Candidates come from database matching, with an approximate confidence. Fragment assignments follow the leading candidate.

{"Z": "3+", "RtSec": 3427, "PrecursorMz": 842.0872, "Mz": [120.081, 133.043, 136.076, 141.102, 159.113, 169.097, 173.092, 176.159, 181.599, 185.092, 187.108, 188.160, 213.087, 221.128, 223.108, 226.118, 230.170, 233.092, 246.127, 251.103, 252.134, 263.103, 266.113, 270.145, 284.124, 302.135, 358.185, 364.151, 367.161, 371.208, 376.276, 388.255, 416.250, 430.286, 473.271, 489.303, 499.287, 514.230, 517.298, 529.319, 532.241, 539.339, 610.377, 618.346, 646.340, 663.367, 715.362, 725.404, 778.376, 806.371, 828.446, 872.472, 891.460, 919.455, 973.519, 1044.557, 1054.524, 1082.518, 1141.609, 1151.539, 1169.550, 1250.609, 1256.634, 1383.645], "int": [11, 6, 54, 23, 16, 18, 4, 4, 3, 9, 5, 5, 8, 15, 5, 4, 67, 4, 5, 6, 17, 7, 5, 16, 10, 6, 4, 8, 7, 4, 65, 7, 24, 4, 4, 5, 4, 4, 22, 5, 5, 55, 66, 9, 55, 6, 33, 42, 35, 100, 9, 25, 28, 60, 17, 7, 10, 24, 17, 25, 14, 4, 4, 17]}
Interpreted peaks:
| m/z | ion |
|---|---|
| 376.276 | y1 |
| 539.339 | y2 |
| 610.377 | y3 |
| 725.404 | y4 |
| 872.472 | y5 |
| 973.519 | y6 |
| 1044.557 | y7 |
| 1141.609 | y8 |
| 1256.634 | y9 |
| 416.250 | b1 |
| 517.298 | b2 |
| 646.340 | b3 |
| 806.371 | b4 |
| 919.455 | b5 |
| 1082.518 | b6 |
| 1169.550 | b7 |
| 1383.645 | b9 |
| 499.287 | b2-H2O |
| 1151.539 | b7-H2O |
| 1250.609 | b8-H2O |
| 388.255 | a1 |
| 489.303 | a2 |
| 618.346 | a3 |
| 778.376 | a4 |
| 891.460 | a5 |
| 1054.524 | a6 |
| 141.102 | int(PA-CO) |
| 159.113 | int(SV-CO) |
| 169.097 | int(PA) |
| 173.092 | int(AT) |
| 185.092 | int(DP-CO) |
| 187.108 | int(SV) |
| 213.087 | int(DP) |
| 223.108 | int(YS-CO) |
| 233.092 | int(YS-H2O) |
| 251.103 | int(YS) |
| 252.134 | int(PAT-H2O) |
| 263.103 | int(FD) |
| 270.145 | int(PAT) |
| 284.124 | int(DPA) |
| 302.135 | int(SVD) |
| 364.151 | int(TFD) |
| 532.241 | int(PATFD) |
| 120.081 | F immonium |
| 133.043 | C(cam) immonium |
| 136.076 | Y immonium |
| 230.170 | whole tag |
Matches: {"[+229.1629]-WTEC[+57.0215]LYSVDPATFDAYK[+229.1629]": "99%"}
Modifications: a TMT 6/10/11-plex tag on the N-terminus, carbamidomethylation on C4 and a TMT 6/10/11-plex tag on K17
Calculated monoisotopic mass: 2523.2398 Da
Error: +0.0 ppm
Explained intensity: 90%
Bond coverage: 16 of 16
Observed mass: 2523.240 Da
Residues whose order the peaks leave open: none

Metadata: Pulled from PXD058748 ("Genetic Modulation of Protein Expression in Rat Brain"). Sample organism: Rattus norvegicus. Digestion was done with trypsin. Mass spectrometer Orbitrap Fusion, fragmentation HCD.